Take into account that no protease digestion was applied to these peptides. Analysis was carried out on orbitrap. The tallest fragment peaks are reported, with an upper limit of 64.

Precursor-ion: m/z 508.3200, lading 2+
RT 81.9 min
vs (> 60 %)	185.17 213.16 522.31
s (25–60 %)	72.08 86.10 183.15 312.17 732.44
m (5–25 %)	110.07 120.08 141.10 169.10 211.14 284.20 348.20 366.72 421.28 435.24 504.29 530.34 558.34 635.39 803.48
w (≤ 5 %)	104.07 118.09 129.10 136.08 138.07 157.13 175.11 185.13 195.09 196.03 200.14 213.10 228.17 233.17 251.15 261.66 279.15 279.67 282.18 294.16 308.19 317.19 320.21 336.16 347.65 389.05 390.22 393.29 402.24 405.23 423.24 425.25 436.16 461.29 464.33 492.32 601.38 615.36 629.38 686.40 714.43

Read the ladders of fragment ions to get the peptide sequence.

For the precursor at m/z 508.3200 in charge state 2+, the neutral mass is 1014.625 Da.

y series from the C-terminal end, starting value H2O + H+ (19.018):
y1 118.09: +99.07 = V
y2 175.11: +57.02 = G
y3 312.17: +137.06 = H
y4 425.25: +113.08 = L/I
y5 522.31: +97.06 = P
y6 635.39: +113.08 = L/I
y7 732.44: +97.05 = P
y8 803.48: +71.04 = A
From the end of the y ladder to the whole peptide (MH+): 212.15 = possibly L/I + V (order not shown)

b ions in order from the N-terminus, measured from a proton (1.007):
b2 213.16: +212.15 = possibly L/I + V (order not shown)
b3 284.20: +71.04 = A

That gives [212.15]APLPLHGV; these steps do not settle the rest. Mass does not tell L from I, so L stands for either.

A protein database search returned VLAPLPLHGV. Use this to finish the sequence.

- VL: calculated 212.152, observed 212.15
Peptide mass: 1014.623 Da (calculated).

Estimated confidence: high, 99%
Annotated peaks:
72.08: immonium V
86.10: immonium L/I
110.07: immonium H
118.09: y1
141.10: internal AP-CO
157.13: internal LA-CO
169.10: internal AP
175.11: y2
183.15: internal PL-CO
185.13: internal LA
185.17: a2
195.09: internal HG
211.14: internal PL
213.16: b2
251.15: internal LH
261.66: y5²⁺
282.18: internal LAP
284.20: b3
294.16: y3-H2O
312.17: y3
348.20: internal PLH
366.72: y7²⁺
402.24: y8²⁺
405.23: internal PLHG
421.28: internal PLPL
425.25: y4
461.29: internal LPLH
522.31: y5
558.34: internal PLPLH
615.36: internal PLPLHG
635.39: y6
732.44: y7
803.48: y8